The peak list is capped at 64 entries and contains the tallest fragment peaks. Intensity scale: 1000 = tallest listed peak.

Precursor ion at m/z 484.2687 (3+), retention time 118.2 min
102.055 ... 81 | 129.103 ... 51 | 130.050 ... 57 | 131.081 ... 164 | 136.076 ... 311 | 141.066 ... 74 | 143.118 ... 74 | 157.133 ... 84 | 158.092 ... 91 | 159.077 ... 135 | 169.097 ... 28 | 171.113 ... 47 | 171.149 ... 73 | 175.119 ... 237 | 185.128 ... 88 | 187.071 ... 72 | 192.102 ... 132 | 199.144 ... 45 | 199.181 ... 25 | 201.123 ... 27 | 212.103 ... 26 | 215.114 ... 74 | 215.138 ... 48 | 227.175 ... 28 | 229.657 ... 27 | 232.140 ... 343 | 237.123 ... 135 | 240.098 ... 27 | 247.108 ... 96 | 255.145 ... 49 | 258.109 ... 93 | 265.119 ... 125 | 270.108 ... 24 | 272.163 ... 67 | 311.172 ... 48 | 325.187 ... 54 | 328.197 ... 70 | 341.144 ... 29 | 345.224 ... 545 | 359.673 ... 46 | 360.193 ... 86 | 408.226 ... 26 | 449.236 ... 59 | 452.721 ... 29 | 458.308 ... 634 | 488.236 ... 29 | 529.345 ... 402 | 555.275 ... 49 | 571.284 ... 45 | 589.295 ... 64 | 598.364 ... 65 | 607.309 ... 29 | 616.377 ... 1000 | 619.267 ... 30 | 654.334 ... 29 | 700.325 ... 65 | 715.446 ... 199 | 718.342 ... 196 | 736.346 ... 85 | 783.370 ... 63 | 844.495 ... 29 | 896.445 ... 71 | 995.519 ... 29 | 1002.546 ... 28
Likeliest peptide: YTLAGTEVSALLGR (prob. 0.99)
PTMs: none; Molecular formula: C64H107N17O21; Mass error: +1.1 ppm; Matched intensity: 80%; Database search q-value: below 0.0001; Species: Escherichia coli; Stretches of unproven order: Y1-T2, L3-A4, G5-T6
Ions assigned:
* 175.12 = y1
* 232.14 = y2
* 345.22 = y3
* 458.31 = y4
* 229.66 = y4++
* 529.35 = y5
* 616.38 = y6
* 715.45 = y7
* 844.50 = y8
* 265.12 = b2
* 449.24 = b4
* 607.31 = b6
* 736.35 = b7
* 158.09 = y1-NH3
* 215.11 = y2-NH3
* 328.20 = y3-NH3
* 598.36 = y6-H2O
* 247.11 = b2-H2O
* 360.19 = b3-H2O
* 589.30 = b6-H2O
* 718.34 = b7-H2O
* 237.12 = a2
* 131.08 = internal GT-CO
* 141.07 = internal GT-H2O
* 143.12 = internal LG-CO
* 157.13 = internal LA-CO
* 159.08 = internal GT
* 171.11 = internal LG
* 185.13 = internal LA
* 199.18 = internal LL-CO
* 215.14 = internal TL
* 227.18 = internal LL
* 102.06 = Imm-E
* 136.08 = Imm-Y

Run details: The study's record names Escherichia coli and Bacillus subtilis subsp. subtilis 6051-HGW. Conditions of this sample: strain: K12; material: cells; medium: M9 minimal medium with glucose; treatment: glucose-2-13C labeling; dose: 0% 13C2 glucose (natural abundance). Proteins were proteolysed with trypsin. Setup: Q Exactive Plus, HCD.